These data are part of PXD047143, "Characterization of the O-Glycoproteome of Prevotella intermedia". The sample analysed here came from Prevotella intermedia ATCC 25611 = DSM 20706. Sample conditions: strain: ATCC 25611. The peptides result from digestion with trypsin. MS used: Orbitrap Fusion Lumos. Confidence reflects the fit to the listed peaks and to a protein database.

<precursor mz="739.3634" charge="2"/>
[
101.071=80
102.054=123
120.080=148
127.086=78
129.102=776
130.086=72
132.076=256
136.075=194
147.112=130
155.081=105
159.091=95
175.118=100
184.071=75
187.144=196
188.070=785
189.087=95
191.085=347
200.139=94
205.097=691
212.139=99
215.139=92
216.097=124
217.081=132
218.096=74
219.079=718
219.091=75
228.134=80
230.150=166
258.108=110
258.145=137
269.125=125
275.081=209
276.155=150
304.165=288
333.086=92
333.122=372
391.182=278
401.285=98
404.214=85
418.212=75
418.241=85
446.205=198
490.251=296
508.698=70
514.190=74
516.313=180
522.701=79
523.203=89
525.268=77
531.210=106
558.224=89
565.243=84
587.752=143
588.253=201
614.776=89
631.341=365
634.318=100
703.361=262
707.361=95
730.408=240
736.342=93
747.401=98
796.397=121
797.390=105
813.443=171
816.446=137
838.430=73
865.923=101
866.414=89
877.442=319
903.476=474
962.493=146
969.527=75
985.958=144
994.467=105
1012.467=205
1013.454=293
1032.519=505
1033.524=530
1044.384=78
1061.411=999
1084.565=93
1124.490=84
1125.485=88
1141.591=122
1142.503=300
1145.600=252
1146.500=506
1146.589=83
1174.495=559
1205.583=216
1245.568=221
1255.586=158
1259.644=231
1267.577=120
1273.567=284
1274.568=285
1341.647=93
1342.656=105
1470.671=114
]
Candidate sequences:
1. M[Oxidation]ANLESINVVDEK: 99%
Modifications: oxidation on M1 | Formula: C61H104N16O24S | Calculated mass: 1476.7130 Da | Intensity explained: 33% | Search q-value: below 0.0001 | Protein match: Valine--tRNA ligase (valS, A0A2A6EC74) | Location: 795-807 | Order not fixed by the main ion series: M1-A2, N8-V9
Labelled peaks:
129.102	y1-H2O
219.079	b2
1033.524	y9 isotope
1032.519	y9
903.476	y8
333.122	b3
191.085	a2
490.251	y4
391.182	y3
703.361	y6
1145.600	y10
1259.644	y11
446.205	b4
276.155	y2
258.145	y2-H2O
816.446	y7
147.112	y1
269.125	b3-CH4SO
102.054	Imm-E
155.081	b2-CH4SO
707.361	precursor-CH4SO++
558.224	b5-NH3
418.212	a4
130.086	y1-NH3